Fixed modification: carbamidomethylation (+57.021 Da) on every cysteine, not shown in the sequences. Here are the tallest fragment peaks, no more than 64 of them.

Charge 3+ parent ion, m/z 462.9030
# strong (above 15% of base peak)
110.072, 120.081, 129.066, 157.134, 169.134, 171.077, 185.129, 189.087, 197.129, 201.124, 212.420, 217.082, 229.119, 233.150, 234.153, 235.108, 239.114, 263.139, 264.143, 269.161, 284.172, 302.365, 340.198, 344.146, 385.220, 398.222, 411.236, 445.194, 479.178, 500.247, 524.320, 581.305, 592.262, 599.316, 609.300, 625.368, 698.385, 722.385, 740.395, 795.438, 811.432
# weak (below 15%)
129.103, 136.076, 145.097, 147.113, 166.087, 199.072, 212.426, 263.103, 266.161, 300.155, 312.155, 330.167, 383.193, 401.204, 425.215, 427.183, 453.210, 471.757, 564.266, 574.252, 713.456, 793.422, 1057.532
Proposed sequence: TDIDFPVVDTHK 99%
Modifications: none; Error: +3.2 ppm; Explained intensity: 54%; Backbone bonds with an ion: 10 of 11; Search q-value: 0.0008; Neutral mass: 1385.687 Da; Order not fixed by the main ion series: T1-D2
Peak labels:
y1 147.113
y2 284.172
y3 385.220
y4 500.247
y5 599.316
y6 698.385
y7 795.438
y7 2+ 398.222
y8 2+ 471.757
y9 1057.532
b2 217.082
b3 330.167
b4 445.194
b5 592.262
y1-H2O 129.103
y2-H2O 266.161
y5-H2O 581.305
b2-H2O 199.072
b3-H2O 312.155
b4-H2O 427.183
b5-H2O 574.252
a2 189.087
a5 564.266
int. PV-CO 169.134
int. PV 197.129
int. DI-CO 201.124
int. DI 229.119
int. DF-CO 235.108
int. TH 239.114
int. DF 263.103
int. DID 344.146
int. VDTH 453.210
immonium H 110.072
immonium F 120.081

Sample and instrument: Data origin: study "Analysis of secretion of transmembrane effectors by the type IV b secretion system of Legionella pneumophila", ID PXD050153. Organism(s): Legionella pneumophila. The study asks how transmembrane-domain effectors of Legionella pneumophila are secreted by the type IVb (Dot/Icm) secretion system. Bacterial crude membranes were separated on a sucrose density gradient into 12 fractions, and fractions were analysed by in-gel digestion and LC-MS/MS to profile effector localisation. Some inner membrane samples were urea-extracted before analysis. Protein digestion was performed with trypsin. How were the spectra acquired? On Q Exactive, using HCD.